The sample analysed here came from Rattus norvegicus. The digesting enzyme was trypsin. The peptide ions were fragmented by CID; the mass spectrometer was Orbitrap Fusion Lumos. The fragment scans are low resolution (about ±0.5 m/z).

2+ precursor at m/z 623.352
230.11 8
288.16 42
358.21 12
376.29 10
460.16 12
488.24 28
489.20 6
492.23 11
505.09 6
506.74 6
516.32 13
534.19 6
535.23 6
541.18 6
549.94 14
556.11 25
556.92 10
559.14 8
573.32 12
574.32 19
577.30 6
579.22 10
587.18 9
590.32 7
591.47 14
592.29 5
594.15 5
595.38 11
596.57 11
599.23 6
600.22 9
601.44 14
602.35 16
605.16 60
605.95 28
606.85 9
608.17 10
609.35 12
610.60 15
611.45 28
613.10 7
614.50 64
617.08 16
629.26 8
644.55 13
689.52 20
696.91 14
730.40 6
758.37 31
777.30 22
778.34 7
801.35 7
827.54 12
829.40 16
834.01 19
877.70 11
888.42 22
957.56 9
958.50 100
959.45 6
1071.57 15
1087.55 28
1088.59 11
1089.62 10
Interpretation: [+229.1629]-QSALEAELR
Confidence: 50%
Alternatives: [+229.1629]-QSALEAEIR (prob. 50%)
The sequence fits with Ile and with Leu.
Observed mass: 1244.689 Da
Peak annotations, taking the likeliest candidate: 288.16 -> y2 | 888.42 -> y8 | 358.21 -> b1 | 516.32 -> b3 | 629.26 -> b4 | 758.37 -> b5 | 829.40 -> b6 | 958.50 -> b7 | 1071.57 -> b8 | 599.23 -> y5-H2O | 600.22 -> y5-NH3 | 488.24 -> y4 or a3 | 614.50 -> prec-H2O++ | 959.45 -> b7 M+1